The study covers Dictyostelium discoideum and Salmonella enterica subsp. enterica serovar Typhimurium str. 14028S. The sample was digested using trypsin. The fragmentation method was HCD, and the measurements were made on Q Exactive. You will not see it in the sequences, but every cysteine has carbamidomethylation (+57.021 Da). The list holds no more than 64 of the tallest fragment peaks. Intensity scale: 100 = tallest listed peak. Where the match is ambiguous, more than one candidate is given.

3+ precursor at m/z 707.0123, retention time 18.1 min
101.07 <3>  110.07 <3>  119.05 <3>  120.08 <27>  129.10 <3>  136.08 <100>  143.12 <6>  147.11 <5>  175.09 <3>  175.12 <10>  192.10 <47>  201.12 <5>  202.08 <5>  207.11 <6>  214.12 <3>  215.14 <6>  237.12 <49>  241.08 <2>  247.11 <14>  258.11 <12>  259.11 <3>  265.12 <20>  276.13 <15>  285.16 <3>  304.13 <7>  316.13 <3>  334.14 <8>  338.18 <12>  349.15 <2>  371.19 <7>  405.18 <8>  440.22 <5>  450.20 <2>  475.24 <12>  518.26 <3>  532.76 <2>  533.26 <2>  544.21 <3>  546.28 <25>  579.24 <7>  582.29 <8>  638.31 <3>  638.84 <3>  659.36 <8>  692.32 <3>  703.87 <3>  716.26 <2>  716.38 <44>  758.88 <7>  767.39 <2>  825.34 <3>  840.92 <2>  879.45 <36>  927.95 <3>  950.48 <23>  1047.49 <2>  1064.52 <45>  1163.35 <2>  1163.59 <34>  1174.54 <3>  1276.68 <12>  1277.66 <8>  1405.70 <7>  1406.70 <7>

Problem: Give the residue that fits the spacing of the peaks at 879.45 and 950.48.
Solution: Between the peaks lies a gap of 71.03, matching alanine (A), for which the residue mass is 71.04.

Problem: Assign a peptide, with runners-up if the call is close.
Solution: YTSSFQEIVNAYGIAHYR
Reliability: 0.99

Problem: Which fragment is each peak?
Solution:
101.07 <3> [immonium Q]  110.07 <3> [immonium H]  119.05 <3> [?]  120.08 <27> [immonium F]  129.10 <3> [?]  136.08 <100> [immonium Y]  143.12 <6> [?]  147.11 <5> [?]  175.09 <3> [?]  175.12 <10> [y(1)]  192.10 <47> [?]  201.12 <5> [?]  202.08 <5> [?]  207.11 <6> [?]  214.12 <3> [VN internal]  215.14 <6> [?]  237.12 <49> [a(2)]  241.08 <2> [?]  247.11 <14> [b(2)-H2O]  258.11 <12> [QE internal]  259.11 <3> [?]  265.12 <20> [b(2)]  276.13 <15> [FQ internal]  285.16 <3> [VNA internal]  304.13 <7> [?]  316.13 <3> [?]  334.14 <8> [b(3)-H2O]  338.18 <12> [y(2)]  349.15 <2> [NAY internal]  371.19 <7> [QEI internal]  405.18 <8> [FQE internal]  440.22 <5> [y(7)²⁺]  450.20 <2> [SSFQ internal]  475.24 <12> [y(3)]  518.26 <3> [FQEI internal]  532.76 <2> [y(9)²⁺]  533.26 <2> [y(9)²⁺ iso1]  544.21 <3> [?]  546.28 <25> [y(4)]  579.24 <7> [?]  582.29 <8> [y(10)²⁺]  638.31 <3> [?]  638.84 <3> [y(11)²⁺]  659.36 <8> [y(5)]  692.32 <3> [?]  703.87 <3> [?]  716.26 <2> [?]  716.38 <44> [y(6)]  758.88 <7> [y(13)-NH3²⁺]  767.39 <2> [y(13)²⁺]  825.34 <3> [b(7)-H2O]  840.92 <2> [y(14)²⁺]  879.45 <36> [y(7)]  927.95 <3> [y(16)²⁺]  950.48 <23> [y(8)]  1047.49 <2> [y(9)-NH3]  1064.52 <45> [y(9)]  1163.35 <2> [?]  1163.59 <34> [y(10)]  1174.54 <3> [?]  1276.68 <12> [y(11)]  1277.66 <8> [?]  1405.70 <7> [y(12)]  1406.70 <7> [y(12) iso1]

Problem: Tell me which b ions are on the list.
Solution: b2.

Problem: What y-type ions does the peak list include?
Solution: y1, y2, y3, y4, y5, y6, y7, y8, y9, y10, y11, y12, y13, y14 and y16.